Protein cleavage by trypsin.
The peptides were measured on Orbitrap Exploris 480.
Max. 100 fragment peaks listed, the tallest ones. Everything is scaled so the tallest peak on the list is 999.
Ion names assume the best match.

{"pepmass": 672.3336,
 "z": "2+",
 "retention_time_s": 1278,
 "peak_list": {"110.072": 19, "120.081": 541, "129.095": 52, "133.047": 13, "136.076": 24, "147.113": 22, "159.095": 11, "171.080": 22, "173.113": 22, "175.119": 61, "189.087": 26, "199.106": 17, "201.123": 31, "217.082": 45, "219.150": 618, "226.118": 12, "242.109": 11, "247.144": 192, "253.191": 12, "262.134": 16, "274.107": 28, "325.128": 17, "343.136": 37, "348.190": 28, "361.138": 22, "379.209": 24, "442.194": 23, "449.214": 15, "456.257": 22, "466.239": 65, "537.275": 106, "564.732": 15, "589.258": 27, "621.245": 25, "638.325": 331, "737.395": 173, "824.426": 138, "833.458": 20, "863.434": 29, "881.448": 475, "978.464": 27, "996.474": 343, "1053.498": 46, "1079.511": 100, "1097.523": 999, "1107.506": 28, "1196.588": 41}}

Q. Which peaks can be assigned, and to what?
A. y1 175.119 | y3 379.209 | y4 466.239 | y5 537.275 | y6 638.325 | y7 737.395 | y8 824.426 | y9 881.448 | y10 996.474 | y11 1097.523 | y12 1196.588 | b2 247.144 | b3 348.190 | y4-NH3 449.214 | y9-H2O 863.434 | y10-H2O 978.464 | y11-H2O 1079.511 | b6-H2O 589.258 | a2 219.150 | int TD-CO 189.087 | int VT 201.123 | int TD 217.082 | int TDGS 361.138 | immonium F 120.081

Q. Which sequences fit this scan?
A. FVTDGSVTASGFR - 99%

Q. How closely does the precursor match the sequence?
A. From the calculated m/z, 672.3331, an error of +0.7 ppm follows.

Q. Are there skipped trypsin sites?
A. Zero.

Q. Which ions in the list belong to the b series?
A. b2 and b3.